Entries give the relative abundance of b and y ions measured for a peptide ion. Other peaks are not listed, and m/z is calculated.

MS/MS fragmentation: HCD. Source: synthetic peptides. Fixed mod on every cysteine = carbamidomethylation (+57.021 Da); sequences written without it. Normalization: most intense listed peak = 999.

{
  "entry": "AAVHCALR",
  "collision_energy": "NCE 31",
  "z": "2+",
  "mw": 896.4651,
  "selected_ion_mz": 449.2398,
  "mz": [143.081,175.119,242.150,288.203,328.668,359.240,378.203,379.209,413.721,519.271,539.240,610.277,656.330,755.398,826.435],
  "intensity": [140,140,20,30,999,130,240,50,110,739,20,30,689,170,30],
  "label": ["b2","y1","b3","y2","y5²⁺","y3","y6²⁺","b4","y7²⁺","y4","b5","b6","y5","y6","y7"]
}

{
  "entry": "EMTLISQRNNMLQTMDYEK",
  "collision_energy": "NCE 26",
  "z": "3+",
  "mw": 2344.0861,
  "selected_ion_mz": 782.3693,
  "mz": [147.113,261.090,276.155,362.138,475.222,514.242,554.246,588.306,594.296,659.816,685.286,771.856,786.334,835.885,879.401,914.392,935.943,992.485,1027.476,1043.009,1073.541,1158.517,1272.560,1318.624],
  "intensity": [60,100,40,90,60,10,40,10,70,50,40,60,170,90,999,190,569,270,190,400,10,30,10,10],
  "label": ["y1","b2","y2","b3","b4","y8²⁺","y4","b5","b10²⁺","b11²⁺","y5","y12²⁺","y6","y13²⁺","y14²⁺","y7","y15²⁺","y16²⁺","y8","y17²⁺","b9","y9","y10","b11"]
}

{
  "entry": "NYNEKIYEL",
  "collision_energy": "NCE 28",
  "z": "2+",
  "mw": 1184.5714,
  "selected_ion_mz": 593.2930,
  "mz": [132.102,261.145,278.114,392.156,424.208,521.199,665.387,762.378,794.429,908.472,925.441,1054.484,1071.536],
  "intensity": [659,120,509,110,80,180,240,519,270,999,450,340,100],
  "label": ["y1","y2","b2","b3","y3","b4","y5","b6","y6","y7","b7","b8","y8"]
}

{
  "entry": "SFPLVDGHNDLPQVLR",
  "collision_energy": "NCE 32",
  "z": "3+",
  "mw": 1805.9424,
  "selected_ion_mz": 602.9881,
  "mz": [175.119,235.108,288.203,306.695,332.160,387.271,515.330,546.301,574.812,612.383,632.326,681.860,725.467,738.402,786.928,840.494,954.537,1091.596,1148.617,1263.644,1362.712],
  "intensity": [134,194,75,253,15,89,104,104,164,999,224,537,239,328,567,134,209,45,60,75,30],
  "label": ["y1","b2","y2","y5²⁺","b3","y3","y4","y9²⁺","y10²⁺","y5","y11²⁺","y12²⁺","y6","y13²⁺","y14²⁺","y7","y8","y9","y10","y11","y12"]
}

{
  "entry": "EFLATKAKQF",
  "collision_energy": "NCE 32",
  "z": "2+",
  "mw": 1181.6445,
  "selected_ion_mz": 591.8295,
  "mz": [166.086,277.118,390.202,422.240,445.261,453.774,509.290,527.308,722.420,793.457,889.514,906.541],
  "intensity": [180,999,220,160,100,300,140,90,260,699,120,290],
  "label": ["y1","b2","b3","y3","b8²⁺","y8²⁺","b9²⁺","y9²⁺","y6","y7","b8","y8"]
}

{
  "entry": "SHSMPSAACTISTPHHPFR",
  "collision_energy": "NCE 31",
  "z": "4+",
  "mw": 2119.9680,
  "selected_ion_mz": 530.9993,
  "mz": [175.119,225.098,278.653,312.130,347.183,349.650,385.169,395.709,398.212,419.240,443.171,446.233,451.556,475.235,489.749,546.291,556.299,596.815,627.255,676.830,693.358,698.293,712.349,747.867,769.330,790.411,891.458,929.360,978.490,1091.574],
  "intensity": [430,240,70,210,270,190,220,639,50,819,380,200,120,310,789,649,589,999,240,589,210,759,280,80,390,669,190,60,440,60],
  "label": ["y1","b2","y4²⁺","b3","y5²⁺","b7²⁺","b8²⁺","y6²⁺","y10³⁺","y3","b4","y7²⁺","y11³⁺","y12³⁺","y8²⁺","y9²⁺","y4","y10²⁺","b6","y11²⁺","y5","b7","y12²⁺","y13²⁺","b8","y6","y7","b9","y8","y9"]
}

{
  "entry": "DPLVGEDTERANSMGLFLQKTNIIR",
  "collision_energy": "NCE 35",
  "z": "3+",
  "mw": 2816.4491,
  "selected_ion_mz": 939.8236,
  "mz": [175.119,213.087,288.203,326.171,372.740,401.287,425.239,436.769,482.261,493.311,515.330,566.846,611.304,616.378,623.388,649.305,651.898,692.821,726.330,744.473,786.852,872.531,931.525,985.615,996.046,1046.570,1104.084,1132.684,1168.605,1197.116,1246.650,1302.789,1303.192],
  "intensity": [380,460,40,999,20,20,170,20,40,50,60,60,20,190,20,10,30,20,30,190,40,220,80,130,20,160,90,90,70,769,300,30,70],
  "label": ["y1","b2","y2","b3","y6²⁺","y3","b4","y7²⁺","b5","y8²⁺","y4","y9²⁺","b6","y5","y10²⁺","b12²⁺","y11²⁺","b13²⁺","b7","y6","b15²⁺","y7","y16²⁺","y8","y17²⁺","y18²⁺","y19²⁺","y9","y20²⁺","y21²⁺","y22²⁺","y11","y23²⁺"]
}

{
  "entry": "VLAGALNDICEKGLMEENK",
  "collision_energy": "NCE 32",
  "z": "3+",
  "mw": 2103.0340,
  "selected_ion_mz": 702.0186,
  "mz": [147.113,213.160,261.156,284.197,341.218,390.198,412.255,519.241,619.281,650.281,675.823,733.337,763.365,790.358,820.387,846.900,882.419,910.930,946.448,948.482,1002.990,1077.525,1237.555,1350.639,1465.666,1579.709],
  "intensity": [80,719,290,60,40,100,20,140,80,170,80,130,40,350,290,320,140,490,999,120,110,90,210,80,60,40],
  "label": ["y1","b2","y2","b3","b4","y3","b5","y4","y10²⁺","y5","y11²⁺","y12²⁺","y6","y13²⁺","y7","y14²⁺","y15²⁺","y16²⁺","y17²⁺","y8","y18²⁺","y9","y10","y11","y12","y13"]
}

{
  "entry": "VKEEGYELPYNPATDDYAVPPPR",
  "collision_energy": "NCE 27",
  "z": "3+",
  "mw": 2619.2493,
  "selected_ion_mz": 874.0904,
  "mz": [175.119,233.642,272.172,369.224,466.277,565.346,636.383,649.822,661.817,706.341,710.343,799.446,835.383,836.902,911.413,914.473,948.467,992.944,1028.463,1029.500,1130.548,1201.585,1208.583,1298.638,1322.626],
  "intensity": [30,130,40,90,999,140,150,70,30,40,20,100,40,70,20,60,250,10,30,110,170,30,40,140,110],
  "label": ["y1","y4²⁺","y2","y3","y4","y5","y6","y12²⁺","b11²⁺","b6","b12²⁺","y7","b7","y15²⁺","b16²⁺","y8","b8","b17²⁺","b18²⁺","y9","y10","y11","b10","y12","b11"]
}